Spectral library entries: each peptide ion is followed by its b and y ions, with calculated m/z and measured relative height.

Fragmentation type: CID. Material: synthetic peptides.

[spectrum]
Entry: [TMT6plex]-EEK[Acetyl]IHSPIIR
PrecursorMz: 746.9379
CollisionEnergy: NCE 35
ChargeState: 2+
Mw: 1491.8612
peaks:
#1 658.361/999 (b3+)
#2 722.431/919 (y6+)
#3 771.445/839 (b4+)
#4 498.340/829 (y4+)
#5 659.882/759 (b9++)
#6 585.372/709 (y5+)
#7 1005.620/669 (y8+)
#8 908.504/639 (b5+)
#9 995.536/549 (b6+)
#10 603.340/529 (b8++)
#11 835.515/519 (y7+)
#12 1134.663/490 (y9+)
#13 488.255/460 (b2+)
#14 1318.757/440 (b9+)
#15 359.213/350 (b1+)
#16 546.798/180 (b7++)
#17 454.756/140 (b5++)
#18 567.835/130 (y9++)
#19 1205.673/120 (b8+)
#20 288.203/60 (y2+)
#21 503.314/30 (y8++)
#22 1092.589/30 (b7+)
#23 401.287/20 (y3+)

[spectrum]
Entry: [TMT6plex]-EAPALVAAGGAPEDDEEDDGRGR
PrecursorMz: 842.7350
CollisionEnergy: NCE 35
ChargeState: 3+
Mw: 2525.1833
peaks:
#1 524.718/999 (y9++)
#2 467.205/689 (y8++)
#3 711.424/589 (b5+)
#4 810.492/460 (b6+)
#5 1048.978/460 (y21++)
#6 1137.646/460 (b11+)
#7 1478.769/370 (b14+)
#8 445.263/360 (y4+)
#9 695.279/360 (y12++)
#10 280.649/290 (y5++)
#11 1084.496/290 (y22++)
#12 1593.796/290 (b15+)
#13 881.529/230 (b7+)
#14 582.232/190 (y10++)
#15 952.567/190 (b8+)
#16 402.683/170 (y7++)
#17 598.340/170 (b4+)
#18 787.819/160 (y15++)
#19 1966.908/160 (b18+)
#20 1148.032/150 (b21++)
#21 1176.543/140 (b22++)
#22 430.250/130 (b2+)
#23 759.309/130 (y14++)
#24 1066.609/130 (b10+)
#25 359.213/120 (b1+)
#26 560.290/120 (y5+)
#27 1009.588/110 (b9+)
#28 338.162/80 (y6++)
#29 730.798/70 (y13++)
#30 1363.742/70 (b13+)
#31 1389.551/70 (y12+)
#32 858.856/60 (y17++)
#33 933.402/60 (y8+)
#34 1722.838/50 (b16+)
#35 1000.451/40 (y20++)
#36 1048.429/40 (y9+)
#37 908.391/30 (y18++)
#38 1851.881/30 (b17+)
#39 527.303/20 (b3+)
#40 646.753/20 (y11++)
#41 675.317/20 (y6+)
#42 804.359/20 (y7+)
#43 823.338/20 (y16++)
#44 964.933/20 (y19++)
#45 1517.610/20 (y14+)
#46 1574.631/20 (y15+)
#47 1234.699/10 (b12+)
#48 1460.588/10 (y13+)

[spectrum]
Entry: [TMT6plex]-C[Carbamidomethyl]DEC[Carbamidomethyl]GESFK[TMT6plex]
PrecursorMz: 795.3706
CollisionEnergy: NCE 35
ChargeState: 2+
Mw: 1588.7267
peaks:
#1 505.228/999 (b2+)
#2 1085.513/859 (y7+)
#3 610.376/739 (y3+)
#4 980.365/619 (b6+)
#5 956.471/470 (y6+)
#6 1067.397/380 (b7+)
#7 634.270/350 (b3+)
#8 1200.540/320 (y8+)
#9 376.276/250 (y1+)
#10 523.344/190 (y2+)
#11 390.201/180 (b1+)
#12 1214.466/160 (b8+)
#13 851.323/90 (b5+)
#14 739.419/70 (y4+)

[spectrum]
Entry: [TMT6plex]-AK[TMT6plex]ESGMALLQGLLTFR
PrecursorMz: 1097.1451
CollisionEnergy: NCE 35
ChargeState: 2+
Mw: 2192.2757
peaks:
#1 772.947/999 (b11++)
#2 947.567/829 (y8+)
#3 1406.782/699 (y13+)
#4 787.508/490 (b3+)
#5 829.489/480 (b12++)
#6 1010.089/460 (b15++)
#7 1246.723/460 (b8+)
#8 744.436/420 (b10++)
#9 623.865/410 (b8++)
#10 1359.807/410 (b9+)
#11 1133.639/380 (b7+)
#12 680.407/340 (b9++)
#13 1060.651/330 (y9+)
#14 1062.602/330 (b6+)
#15 1487.866/330 (b10+)
#16 1535.825/330 (y14+)
#17 658.465/320 (b2+)
#18 1319.750/310 (y12+)
#19 931.561/300 (b5+)
#20 706.425/250 (y6+)
#21 834.483/250 (y7+)
#22 936.555/230 (b14++)
#23 886.031/210 (b13++)
#24 1131.688/210 (y10+)
#25 874.540/190 (b4+)
#26 1771.055/170 (b13+)
#27 1657.971/150 (b12+)
#28 1262.729/130 (y11+)
#29 660.379/110 (y12++)
#30 1544.887/100 (b11+)
#31 536.319/90 (y4+)
#32 1893.083/90 (y15+)
#33 649.403/60 (y5+)
#34 423.235/40 (y3+)
#35 1872.103/40 (b14+)
#36 474.287/30 (y8++)
#37 631.868/30 (y11++)
#38 530.829/20 (y9++)

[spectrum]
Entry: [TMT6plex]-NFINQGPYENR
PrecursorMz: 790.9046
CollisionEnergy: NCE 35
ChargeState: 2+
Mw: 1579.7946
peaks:
#1 846.467/999 (b5+)
#2 604.366/906 (b3+)
#3 977.444/883 (y8+)
#4 491.282/859 (b2+)
#5 718.409/755 (b4+)
#6 735.342/755 (y6+)
#7 1292.647/732 (b9+)
#8 344.213/581 (b1+)
#9 903.489/558 (b6+)
#10 1090.528/511 (y9+)
#11 289.162/500 (y2+)
#12 1237.596/476 (y10+)
#13 678.321/349 (y5+)
#14 863.401/256 (y7+)
#15 1406.690/256 (b10+)
#16 1163.605/209 (b8+)
#17 581.268/81 (y4+)
#18 418.204/70 (y3+)
#19 619.302/35 (y10++)
#20 489.225/23 (y8++)
#21 545.767/23 (y9++)
#22 1000.541/23 (b7+)

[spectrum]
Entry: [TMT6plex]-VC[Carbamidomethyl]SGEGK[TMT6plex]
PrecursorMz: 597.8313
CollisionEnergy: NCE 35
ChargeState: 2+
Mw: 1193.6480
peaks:
#1 866.424/999 (y6+)
#2 433.297/769 (y2+)
#3 762.365/589 (b5+)
#4 329.239/410 (b1+)
#5 706.393/400 (y5+)
#6 619.361/290 (y4+)
#7 489.269/270 (b2+)
#8 576.301/260 (b3+)
#9 376.276/140 (y1+)
#10 562.340/140 (y3+)
#11 433.716/130 (y6++)
#12 819.387/90 (b6+)
#13 633.323/80 (b4+)
#14 310.184/10 (y4++)

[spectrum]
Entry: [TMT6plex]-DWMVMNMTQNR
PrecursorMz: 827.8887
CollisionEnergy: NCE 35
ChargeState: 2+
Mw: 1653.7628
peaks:
#1 761.385/999 (b4+)
#2 662.317/859 (b3+)
#3 1310.580/849 (y10+)
#4 894.392/789 (y7+)
#5 345.197/679 (b1+)
#6 993.460/659 (y8+)
#7 763.352/569 (y6+)
#8 1124.501/549 (y9+)
#9 531.276/529 (b2+)
#10 892.426/420 (b5+)
#11 1006.469/420 (b6+)
#12 1137.509/280 (b7+)
#13 649.309/200 (y5+)
#14 1238.557/180 (b8+)
#15 1480.658/150 (b10+)
#16 518.268/120 (y4+)
#17 1366.615/70 (b9+)
#18 417.220/50 (y3+)
#19 382.179/30 (y6++)
#20 289.162/20 (y2+)
#21 562.754/20 (y9++)